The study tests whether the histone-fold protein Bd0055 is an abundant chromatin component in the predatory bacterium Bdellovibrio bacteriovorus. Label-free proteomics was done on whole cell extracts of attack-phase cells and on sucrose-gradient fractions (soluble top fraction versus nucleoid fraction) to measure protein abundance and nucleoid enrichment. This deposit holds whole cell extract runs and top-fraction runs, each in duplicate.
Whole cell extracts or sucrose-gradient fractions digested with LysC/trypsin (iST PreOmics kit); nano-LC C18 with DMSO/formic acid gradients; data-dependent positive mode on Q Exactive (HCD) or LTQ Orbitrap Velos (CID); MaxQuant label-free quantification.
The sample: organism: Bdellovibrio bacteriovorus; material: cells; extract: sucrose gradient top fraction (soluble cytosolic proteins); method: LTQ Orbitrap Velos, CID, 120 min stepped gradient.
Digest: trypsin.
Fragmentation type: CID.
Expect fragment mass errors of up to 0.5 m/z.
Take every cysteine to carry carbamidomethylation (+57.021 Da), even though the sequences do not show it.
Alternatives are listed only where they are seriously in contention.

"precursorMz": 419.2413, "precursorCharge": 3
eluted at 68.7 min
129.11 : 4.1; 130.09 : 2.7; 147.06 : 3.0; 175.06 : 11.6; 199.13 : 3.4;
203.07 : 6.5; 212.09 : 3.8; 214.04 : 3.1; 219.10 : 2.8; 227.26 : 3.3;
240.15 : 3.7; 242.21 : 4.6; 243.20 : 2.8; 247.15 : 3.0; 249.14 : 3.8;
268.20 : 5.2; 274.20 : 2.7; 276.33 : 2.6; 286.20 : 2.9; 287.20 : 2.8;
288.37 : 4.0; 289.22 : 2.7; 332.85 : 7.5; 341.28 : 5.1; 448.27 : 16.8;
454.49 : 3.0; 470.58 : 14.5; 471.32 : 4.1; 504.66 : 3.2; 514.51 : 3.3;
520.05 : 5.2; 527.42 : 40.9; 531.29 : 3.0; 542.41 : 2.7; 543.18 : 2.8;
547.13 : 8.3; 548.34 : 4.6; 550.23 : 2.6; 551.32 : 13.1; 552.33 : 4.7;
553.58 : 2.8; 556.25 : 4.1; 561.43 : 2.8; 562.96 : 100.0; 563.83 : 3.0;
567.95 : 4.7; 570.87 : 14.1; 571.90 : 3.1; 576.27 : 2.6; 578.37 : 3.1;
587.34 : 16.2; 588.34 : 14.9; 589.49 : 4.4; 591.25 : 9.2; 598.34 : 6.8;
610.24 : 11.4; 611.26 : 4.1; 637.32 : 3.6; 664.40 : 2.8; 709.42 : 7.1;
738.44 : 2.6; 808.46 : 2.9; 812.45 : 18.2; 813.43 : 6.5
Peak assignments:
y1-H2O 129.11
y1 147.06
a2 or y3++ 175.06
b2 203.07
y4 448.27
y9++ 470.58
y10++ 527.42
y5 or b11-NH3++ 547.13
y11++ 562.96
b7 709.42
b8 808.46
y8 812.45
y8 13C 813.43
Candidates, best first:
- MALKPPAVVSDK - 0.99
Calculated mass: 1254.7006 Da
Precursor mass error: +1.2 ppm
Intensity explained: 50%
Bond coverage: 7 of 11